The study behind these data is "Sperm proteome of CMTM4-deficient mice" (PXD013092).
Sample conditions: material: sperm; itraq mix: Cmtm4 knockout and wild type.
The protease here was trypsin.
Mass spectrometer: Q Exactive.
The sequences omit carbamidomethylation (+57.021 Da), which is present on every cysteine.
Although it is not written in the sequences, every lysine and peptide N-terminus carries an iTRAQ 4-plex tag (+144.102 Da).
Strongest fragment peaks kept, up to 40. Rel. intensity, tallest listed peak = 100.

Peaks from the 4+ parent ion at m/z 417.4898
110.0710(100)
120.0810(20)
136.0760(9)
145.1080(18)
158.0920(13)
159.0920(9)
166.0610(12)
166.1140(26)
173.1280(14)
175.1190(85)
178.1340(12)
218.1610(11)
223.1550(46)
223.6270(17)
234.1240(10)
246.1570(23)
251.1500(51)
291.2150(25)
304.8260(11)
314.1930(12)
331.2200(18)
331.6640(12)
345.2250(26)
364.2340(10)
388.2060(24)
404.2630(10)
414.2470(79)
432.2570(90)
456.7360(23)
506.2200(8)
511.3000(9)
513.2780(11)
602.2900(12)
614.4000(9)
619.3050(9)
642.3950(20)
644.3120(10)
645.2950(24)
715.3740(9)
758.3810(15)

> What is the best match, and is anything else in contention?
TVSPLLHLSEDRR, almost certain, 99%

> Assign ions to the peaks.
175.1190 y1+ +R, 331.2200 y2+ +R, 166.1140 y2++, 223.6270 y3++ +D, 331.6640 y5++ +SE, 388.2060 y6++ +L, 456.7360 y7++ +H, 304.8260 y7+++, 513.2780 y8++ +L, 246.1570 b1+ +T, 345.2250 b2+ +V, 432.2570 b3+ +S, 642.3950 b5+ +PL, 158.0920 y1-NH3+, 314.1930 y2-NH3+, 644.3120 y5-H2O+, 645.2950 y5-NH3+, 758.3810 y6-NH3+, 414.2470 b3-H2O+, 511.3000 b4-H2O+, 218.1610 a1+, 404.2630 a3+, 614.4000 a5+, 223.1550 LH-CO internal, 251.1500 LH internal, 364.2340 LLH internal, 110.0710 imm H, 145.1080 tag ion

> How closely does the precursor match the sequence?
The mass error is +1.0 ppm, as the calculated m/z is 417.4894.

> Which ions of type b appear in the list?
b1, b2, b3 and b5.